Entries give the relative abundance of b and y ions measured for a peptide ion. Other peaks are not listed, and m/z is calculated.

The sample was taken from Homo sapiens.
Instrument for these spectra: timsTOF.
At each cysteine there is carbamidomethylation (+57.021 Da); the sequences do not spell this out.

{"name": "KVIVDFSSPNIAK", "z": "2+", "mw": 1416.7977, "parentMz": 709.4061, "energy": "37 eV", "peaks": [[218.150, 44, "y2"], [331.234, 41, "y3"], [341.255, 71, "b3"], [440.323, 69, "b4"], [445.277, 38, "y4"], [542.330, 61, "y5"], [555.350, 69, "b5"], [629.362, 54, "y6"], [702.419, 71, "b6"], [716.394, 100, "y7"], [789.451, 61, "b7"], [863.462, 56, "y8"], [876.483, 68, "b8"], [978.489, 64, "y9"], [1077.557, 53, "y10"], [1087.578, 56, "b10"], [1190.642, 39, "y11"], [1200.662, 85, "b11"], [1271.699, 8, "b12"], [1289.710, 21, "y12"]]}

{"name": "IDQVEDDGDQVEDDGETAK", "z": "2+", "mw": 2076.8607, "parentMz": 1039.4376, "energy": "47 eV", "peaks": [[357.177, 78, "b3"], [456.245, 56, "b4"], [505.262, 64, "y5"], [585.288, 36, "b5"], [620.289, 21, "y6"], [700.315, 50, "b6"], [735.316, 45, "y7"], [815.342, 53, "b7"], [864.358, 67, "y8"], [872.363, 100, "b8"], [963.427, 31, "y9"], [1091.485, 42, "y10"], [1206.512, 57, "y11"], [1263.534, 7, "y12"], [1343.560, 42, "b12"]]}

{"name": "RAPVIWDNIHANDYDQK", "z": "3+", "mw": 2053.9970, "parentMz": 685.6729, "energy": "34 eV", "peaks": [[424.267, 72, "b4"], [495.717, 71, "y8²⁺"], [537.351, 67, "b5"], [552.259, 25, "y9²⁺"], [553.262, 53, "y4"], [601.825, 10, "b10²⁺"], [609.281, 68, "y10²⁺"], [637.344, 40, "b11²⁺"], [751.879, 93, "b13²⁺"], [782.332, 55, "y6"], [838.457, 41, "b7"], [853.369, 48, "y7"], [890.924, 100, "b15²⁺"], [952.500, 49, "b8"], [954.953, 65, "b16²⁺"], [990.428, 67, "y8"], [1065.584, 16, "b9"], [1103.512, 48, "y9"], [1217.555, 31, "y10"]]}

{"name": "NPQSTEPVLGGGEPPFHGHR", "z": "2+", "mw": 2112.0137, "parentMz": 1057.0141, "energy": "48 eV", "peaks": [[506.258, 50, "y4"], [657.284, 100, "b6"], [750.379, 62, "y6"], [847.432, 34, "y7"], [853.405, 77, "b8"], [966.489, 52, "b9"], [1266.596, 18, "b13"]]}

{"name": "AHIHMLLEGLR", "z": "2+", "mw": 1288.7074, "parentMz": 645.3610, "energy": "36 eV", "peaks": [[322.187, 50, "b3"], [474.267, 100, "y4"], [587.351, 46, "y5"], [590.287, 43, "b5"], [700.435, 55, "y6"], [816.455, 30, "b7"], [831.476, 78, "y7"], [968.535, 17, "y8"], [1081.619, 19, "y9"]]}

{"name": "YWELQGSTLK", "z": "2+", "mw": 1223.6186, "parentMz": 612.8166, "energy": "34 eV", "peaks": [[350.150, 100, "b2"], [361.245, 60, "y3"], [479.193, 50, "b3"], [505.298, 53, "y5"], [592.277, 66, "b4"], [633.357, 52, "y6"], [746.441, 42, "y7"], [875.483, 57, "y8"], [1061.563, 31, "y9"]]}